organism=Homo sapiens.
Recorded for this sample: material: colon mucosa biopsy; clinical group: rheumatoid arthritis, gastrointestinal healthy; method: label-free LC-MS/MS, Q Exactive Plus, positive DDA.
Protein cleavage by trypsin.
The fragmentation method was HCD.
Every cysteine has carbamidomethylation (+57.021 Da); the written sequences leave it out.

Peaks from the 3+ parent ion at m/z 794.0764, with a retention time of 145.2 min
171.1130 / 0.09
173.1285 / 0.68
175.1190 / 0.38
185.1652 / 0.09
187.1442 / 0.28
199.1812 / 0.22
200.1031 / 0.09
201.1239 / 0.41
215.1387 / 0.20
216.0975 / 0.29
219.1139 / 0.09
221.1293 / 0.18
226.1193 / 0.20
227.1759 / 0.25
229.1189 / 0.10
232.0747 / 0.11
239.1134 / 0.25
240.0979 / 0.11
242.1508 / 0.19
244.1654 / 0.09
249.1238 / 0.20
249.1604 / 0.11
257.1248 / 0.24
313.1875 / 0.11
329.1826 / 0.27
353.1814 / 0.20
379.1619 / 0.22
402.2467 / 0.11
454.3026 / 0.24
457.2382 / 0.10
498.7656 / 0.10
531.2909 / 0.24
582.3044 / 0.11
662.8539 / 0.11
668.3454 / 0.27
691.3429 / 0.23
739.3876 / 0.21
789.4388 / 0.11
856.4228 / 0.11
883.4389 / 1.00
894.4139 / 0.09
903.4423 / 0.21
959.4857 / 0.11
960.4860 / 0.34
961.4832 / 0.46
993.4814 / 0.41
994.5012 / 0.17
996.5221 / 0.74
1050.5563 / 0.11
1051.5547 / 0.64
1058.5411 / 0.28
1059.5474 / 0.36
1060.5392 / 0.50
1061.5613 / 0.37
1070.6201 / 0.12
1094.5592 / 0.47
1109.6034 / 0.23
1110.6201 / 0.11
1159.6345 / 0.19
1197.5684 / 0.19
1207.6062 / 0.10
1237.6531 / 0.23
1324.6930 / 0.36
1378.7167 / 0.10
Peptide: SLQQLAEER(cit)SQLLGSAHEVQR 80%; else SLQQLAEERSQLLGSAHEVQR picked at isotope +1 10%; else SLQQLAEERSQ(deam)LLGSAHEVQR 5%; else SLQQ(deam)LAEERSQLLGSAHEVQR 5%
Source protein: Spectrin alpha chain, non-erythrocytic 1 (SPTAN1, Q13813)
Organism: Homo sapiens
What each peak is (first sequence): [(175.12, "y1 +R"), (402.25, "y3 +VQ"), (531.29, "y4 +E"), (668.35, "y5 +H"), (739.39, "y6 +A"), (883.44, "y8 +GS"), (996.52, "y9 +L"), (498.77, "y9^2"), (1109.60, "y10 +L"), (1237.65, "y11 +Q"), (1324.69, "y12 +S"), (662.85, "y12^2"), (201.12, "b2 +SL"), (329.18, "b3 +Q"), (457.24, "b4 +Q"), (1094.56, "b20-H2O^2"), (173.13, "a2"), (216.10, "internal-GSA"), (313.19, "internal-QLA")]